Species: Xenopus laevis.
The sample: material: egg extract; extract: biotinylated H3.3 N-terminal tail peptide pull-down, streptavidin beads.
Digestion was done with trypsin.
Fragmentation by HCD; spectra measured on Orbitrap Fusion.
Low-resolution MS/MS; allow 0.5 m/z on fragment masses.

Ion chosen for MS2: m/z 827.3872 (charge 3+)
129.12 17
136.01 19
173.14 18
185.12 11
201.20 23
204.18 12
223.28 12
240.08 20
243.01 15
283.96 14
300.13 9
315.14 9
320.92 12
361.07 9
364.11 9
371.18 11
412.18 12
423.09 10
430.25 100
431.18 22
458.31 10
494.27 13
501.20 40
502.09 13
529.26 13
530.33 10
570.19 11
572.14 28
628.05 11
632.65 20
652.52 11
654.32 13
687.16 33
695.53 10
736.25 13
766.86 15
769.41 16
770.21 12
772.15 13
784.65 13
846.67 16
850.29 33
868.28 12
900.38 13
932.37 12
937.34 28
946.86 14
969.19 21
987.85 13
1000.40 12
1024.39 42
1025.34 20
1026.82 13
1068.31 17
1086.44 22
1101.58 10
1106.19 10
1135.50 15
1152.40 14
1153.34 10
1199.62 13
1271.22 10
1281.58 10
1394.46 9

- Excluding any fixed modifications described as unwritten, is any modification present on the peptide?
  No, none.

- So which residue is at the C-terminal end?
  Lysine, symbol K.

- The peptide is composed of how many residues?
  Residues: 25.

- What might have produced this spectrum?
  SLGSDSPQGASVLEQSSYDAAPEGK (confidence 0.99)

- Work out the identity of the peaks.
  y2+ 204.18, y4+ 430.25, y5+ 501.20, y6+ 572.14, y7+ 687.16, y8+ 850.29, y9+ 937.34, y10+ 1024.39, y11+ 1152.40, y12+ 1281.58, y13+ 1394.46, b2+ 201.20, b10+ 900.38, b12+ 1086.44, b13+ 1199.62, y3-H2O+ 315.14, y4-H2O+ 412.18, b3-H2O+ 240.08, b6-H2O+ 529.26, a2+ or b4++ 173.14, b8+ or b16++ 772.15, imm(Y) 136.01, y4+ isotope 431.18, y5+ isotope 502.09, y10+ isotope 1025.34, y11+ isotope 1153.34